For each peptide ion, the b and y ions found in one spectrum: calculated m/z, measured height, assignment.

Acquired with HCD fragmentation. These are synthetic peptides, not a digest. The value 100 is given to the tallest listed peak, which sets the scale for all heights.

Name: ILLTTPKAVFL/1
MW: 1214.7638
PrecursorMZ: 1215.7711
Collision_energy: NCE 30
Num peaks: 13
227.175 23 b2
279.170 6 y2
340.259 6 b3
441.307 6 b4
542.355 10 b5
577.371 6 y5
674.424 100 y6
775.471 6 y7
838.540 58 b8
876.519 4 y8
937.608 53 b9
989.603 9 y9
1084.677 13 b10

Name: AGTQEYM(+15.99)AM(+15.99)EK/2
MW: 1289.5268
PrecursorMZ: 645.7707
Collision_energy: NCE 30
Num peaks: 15
129.066 13 b2
147.113 10 y1
230.114 53 b3
276.155 9 y2
358.172 10 b4
402.667 9 y6^2+
423.191 19 y3
487.215 12 b5
494.228 35 y4
531.218 25 y8^2+
581.741 19 y9^2+
641.263 38 y5
804.327 90 y6
933.369 100 y7
1061.428 16 y8

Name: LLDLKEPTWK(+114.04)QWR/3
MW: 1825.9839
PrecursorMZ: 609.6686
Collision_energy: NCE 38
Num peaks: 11
175.119 23 y1
227.175 12 b2
342.202 15 b3
361.198 8 y2
489.257 21 y3
558.291 16 y7^2+
731.395 24 y4
917.474 15 y5
1018.522 13 y6
1115.574 100 y7
1244.617 22 y8

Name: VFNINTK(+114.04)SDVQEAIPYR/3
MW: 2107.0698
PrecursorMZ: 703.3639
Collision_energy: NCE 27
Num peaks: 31
175.119 6 y1
218.121 2 y3^2+
247.144 24 b2
338.182 3 y2
361.187 33 b3
435.235 100 y3
438.732 4 y7^2+
474.271 7 b4
548.319 23 y4
567.283 2 b9^2+
588.314 4 b5
616.817 1 b10^2+
619.356 39 y5
680.846 2 b11^2+
689.362 7 b6
710.365 7 y11^2+
745.368 2 b12^2+
748.399 47 y6
760.889 9 y12^2+
780.886 2 b13^2+
817.910 12 y13^2+
874.452 8 y14^2+
876.457 32 y7
931.474 12 y15^2+
975.526 8 y8
1005.008 3 y16^2+
1090.553 9 y9
1133.559 5 b9
1177.585 19 y10
1232.627 4 b10
1419.723 2 y11

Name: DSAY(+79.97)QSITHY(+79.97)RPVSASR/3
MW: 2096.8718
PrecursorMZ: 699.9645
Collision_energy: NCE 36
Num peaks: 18
175.119 26 y1
203.066 22 b2
262.151 8 y2
274.103 12 b3
333.188 4 y3
386.725 9 y7^2+
420.220 22 y4
508.240 18 y8^2+
517.133 15 b4
576.769 46 y9^2+
616.341 34 y6
627.293 82 y10^2+
683.835 32 y11^2+
727.351 100 y12^2+
791.380 4 y13^2+
912.895 17 y14^2+
948.414 3 y15^2+
1015.472 4 y8

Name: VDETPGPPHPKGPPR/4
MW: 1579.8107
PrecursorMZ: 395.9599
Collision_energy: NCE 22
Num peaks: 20
215.103 17 b2
272.172 1 y2
326.200 9 y6^2+
328.191 30 y9^3+
344.145 7 b3
347.198 1 y10^3+
379.549 87 y11^3+
394.730 10 y7^2+
413.232 15 y12^3+
426.246 6 y4
443.256 56 y8^2+
445.193 31 b4
491.783 100 y9^2+
494.588 2 y14^3+
520.293 54 y10^2+
568.820 86 y11^2+
599.267 12 b6
619.344 10 y12^2+
651.394 23 y6
788.453 1 y7

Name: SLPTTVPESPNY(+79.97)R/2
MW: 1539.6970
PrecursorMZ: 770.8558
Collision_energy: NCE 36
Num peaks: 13
175.119 7 y1
201.123 4 b2
298.176 1 b3
399.224 5 b4
471.689 5 y7^2+
629.244 8 y4
716.276 24 y5
845.319 1 y6
942.372 100 y7
1041.440 6 y8
1142.488 6 y9
1243.535 3 y10
1340.588 3 y11

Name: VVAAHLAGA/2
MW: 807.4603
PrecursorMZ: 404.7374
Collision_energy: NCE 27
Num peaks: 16
147.076 9 y2
199.144 38 b2
218.114 2 y3
270.181 2 b3
296.184 2 b6^2+
305.669 1 y7^2+
331.198 1 y4
355.203 3 y8^2+
468.257 15 y5
478.277 4 b5
539.294 10 y6
591.361 3 b6
610.331 100 y7
662.398 4 b7
709.399 28 y8
719.420 1 b8

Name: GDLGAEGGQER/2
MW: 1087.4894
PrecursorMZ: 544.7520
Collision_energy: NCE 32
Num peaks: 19
173.056 5 b2
175.119 8 y1
286.140 9 b3
304.162 4 y2
338.156 1 y6^2+
343.161 8 b4
373.675 2 y7^2+
414.198 10 b5
432.220 2 y3
458.728 8 y9^2+
489.242 12 y4
543.241 3 b6
546.263 81 y5
657.284 7 b8
675.306 73 y6
746.343 39 y7
785.342 4 b9
803.364 100 y8
916.448 4 y9

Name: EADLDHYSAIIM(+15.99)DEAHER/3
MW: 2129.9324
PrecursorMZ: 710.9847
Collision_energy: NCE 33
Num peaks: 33
175.119 23 y1
201.087 5 b2
221.114 7 y3^2+
256.632 7 y4^2+
304.162 17 y2
316.114 12 b3
321.154 3 y5^2+
378.667 6 y6^2+
441.220 28 y3
452.185 17 y7^2+
466.193 2 b8^2+
508.727 20 y8^2+
512.258 52 y4
565.269 2 y9^2+
600.788 3 y10^2+
641.300 52 y5
681.284 16 b6
688.314 2 b12^2+
725.835 3 y12^2+
756.327 100 y6
794.365 4 y13^2+
844.347 22 b7
851.878 2 y14^2+
903.362 64 y7
931.379 17 b8
965.934 5 y16^2+
1001.452 2 y17^2+
1002.416 68 b9
1016.447 30 y8
1115.500 59 b10
1129.531 5 y9
1228.584 9 b11
1287.600 3 y11

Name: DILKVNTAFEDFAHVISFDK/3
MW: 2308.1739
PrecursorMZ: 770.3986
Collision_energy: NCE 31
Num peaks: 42
147.113 47 y1
229.118 100 b2
262.140 37 y2
342.202 30 b3
392.732 7 b7^2+
409.208 17 y3
423.229 50 y7^2+
428.250 7 b8^2+
458.748 13 y8^2+
470.297 10 b4
496.240 63 y4
532.282 23 y9^2+
569.366 37 b5
589.796 20 y10^2+
609.324 60 y5
623.819 7 b11^2+
654.317 10 y11^2+
708.393 47 y6
727.851 23 y12^2+
763.370 17 y13^2+
784.456 13 b7
801.402 30 b14^2+
813.894 20 y14^2+
845.452 60 y7
850.936 17 b15^2+
855.493 23 b8
870.915 40 y15^2+
907.478 7 b16^2+
916.489 33 y8
920.449 53 y16^2+
950.994 3 b17^2+
984.497 40 y17^2+
1002.562 7 b9
1041.039 20 y18^2+
1063.557 17 y9
1082.042 7 b19^2+
1178.584 27 y10
1246.631 20 b11
1307.627 23 y11
1454.695 17 y12
1464.737 7 b13
1525.732 7 y13

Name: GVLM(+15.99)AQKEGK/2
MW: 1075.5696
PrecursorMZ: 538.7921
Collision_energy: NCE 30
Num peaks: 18
147.113 12 y1
157.097 23 b2
204.134 33 y2
270.181 28 b3
333.177 10 y3
372.707 1 b7^2+
404.205 24 y7^2+
417.217 10 b4
460.747 100 y8^2+
488.254 5 b5
589.330 11 y5
616.312 5 b6
660.367 55 y6
744.407 8 b7
807.403 41 y7
873.450 17 b8
920.487 30 y8
930.471 3 b9

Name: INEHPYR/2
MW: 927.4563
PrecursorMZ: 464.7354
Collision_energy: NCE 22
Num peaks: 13
175.119 7 y1
228.134 31 b2
286.651 20 y4^2+
338.182 3 y2
351.172 30 y5^2+
357.177 18 b3
408.193 99 y6^2+
435.235 100 y3
494.236 43 b4
572.294 51 y4
701.337 49 y5
754.352 2 b6
815.379 24 y6

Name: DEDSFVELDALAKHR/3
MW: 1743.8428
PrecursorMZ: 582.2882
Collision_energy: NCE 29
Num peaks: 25
175.119 18 y1
245.077 100 b2
256.159 2 y4^2+
312.178 25 y2
312.701 2 y5^2+
348.219 10 y6^2+
360.104 32 b3
405.733 8 y7^2+
440.273 13 y3
447.136 11 b4
462.275 24 y8^2+
511.310 21 y4
526.796 47 y9^2+
576.330 68 y10^2+
594.204 2 b5
624.394 10 y5
649.864 34 y11^2+
693.380 36 y12^2+
695.431 14 y6
750.894 75 y13^2+
810.458 18 y7
815.415 1 y14^2+
923.542 14 y8
1052.585 17 y9
1151.653 4 y10